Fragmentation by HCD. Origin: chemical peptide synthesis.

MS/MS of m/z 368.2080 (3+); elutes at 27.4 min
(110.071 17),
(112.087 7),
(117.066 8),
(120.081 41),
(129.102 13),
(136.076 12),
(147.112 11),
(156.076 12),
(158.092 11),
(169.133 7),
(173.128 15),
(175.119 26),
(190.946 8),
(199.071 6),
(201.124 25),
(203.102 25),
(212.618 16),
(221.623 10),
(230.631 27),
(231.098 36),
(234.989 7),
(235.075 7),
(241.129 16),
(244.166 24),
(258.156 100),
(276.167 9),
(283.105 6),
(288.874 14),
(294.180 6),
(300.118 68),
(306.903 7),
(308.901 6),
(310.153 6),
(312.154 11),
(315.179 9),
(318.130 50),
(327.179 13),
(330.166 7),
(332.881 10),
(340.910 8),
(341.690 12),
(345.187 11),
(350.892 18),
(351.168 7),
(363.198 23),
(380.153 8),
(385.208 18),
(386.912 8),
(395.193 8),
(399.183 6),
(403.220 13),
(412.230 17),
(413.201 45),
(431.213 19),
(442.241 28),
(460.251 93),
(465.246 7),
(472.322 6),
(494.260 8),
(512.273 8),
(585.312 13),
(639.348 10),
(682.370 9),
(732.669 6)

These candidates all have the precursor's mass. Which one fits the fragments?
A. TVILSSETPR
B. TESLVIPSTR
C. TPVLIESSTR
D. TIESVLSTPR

B (TESLVIPSTR). For the b and y ions, the match counts are 2 for A, 8 for B, 4 for C and 4 for D.

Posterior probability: 0.99
Peaks accounted for:
112.087 → Imm-R-NH3
158.092 → y1-NH3
173.128 → SL-CO internal
175.119 → y1
201.124 → SL internal
203.102 → a2
221.623 → y4-H2O++
230.631 → y4++
231.098 → b2
258.156 → y2-H2O
276.167 → y2
300.118 → b3-H2O
312.154 → ESL-H2O internal
318.130 → b3
330.166 → ESL internal
345.187 → y3-H2O
363.198 → y3
403.220 → a4
413.201 → b4-H2O
431.213 → b4
442.241 → y4-H2O
460.251 → y4
512.273 → b5-H2O